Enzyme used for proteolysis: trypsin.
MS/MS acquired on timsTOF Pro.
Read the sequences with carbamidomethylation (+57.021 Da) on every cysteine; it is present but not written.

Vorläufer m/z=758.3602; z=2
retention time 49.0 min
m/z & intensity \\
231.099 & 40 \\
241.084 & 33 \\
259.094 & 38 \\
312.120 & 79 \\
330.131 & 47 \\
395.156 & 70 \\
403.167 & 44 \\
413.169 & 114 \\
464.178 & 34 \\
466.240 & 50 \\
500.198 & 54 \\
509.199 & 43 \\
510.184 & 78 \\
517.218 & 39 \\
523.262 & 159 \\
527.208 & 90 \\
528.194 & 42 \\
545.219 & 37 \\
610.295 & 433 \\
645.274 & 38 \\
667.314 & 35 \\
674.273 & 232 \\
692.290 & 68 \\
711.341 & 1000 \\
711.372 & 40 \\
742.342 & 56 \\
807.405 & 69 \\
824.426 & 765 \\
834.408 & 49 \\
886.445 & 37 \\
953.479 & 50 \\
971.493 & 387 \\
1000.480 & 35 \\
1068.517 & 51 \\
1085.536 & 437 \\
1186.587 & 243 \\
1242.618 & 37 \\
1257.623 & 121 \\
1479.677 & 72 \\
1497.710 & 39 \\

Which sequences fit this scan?
EEATNFLTSGYQR
How sure: firm
Competing matches: none close

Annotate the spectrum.
231.099 is a2 | 241.084 is b2-H2O | 259.094 is b2 | 312.120 is b3-H2O | 330.131 is b3 | 413.169 is b4-H2O | 466.240 is y3 | 523.262 is y4 | 527.208 is b5-H2O | 528.194 is b5-NH3 | 545.219 is b5 | 610.295 is y5 | 674.273 is b6-H2O | 692.290 is b6 | 711.341 is y6 | 807.405 is y7-NH3 | 824.426 is y7 | 953.479 is y8-H2O | 971.493 is y8 | 1068.517 is y9-NH3 | 1085.536 is y9 | 1186.587 is y10 | 1257.623 is y11
Looks chimeric with: LCELNSSWNPAPK [z=2] - 403.167 is b3 | 886.445 is y8 | 1000.480 is y9 | 1242.618 is y11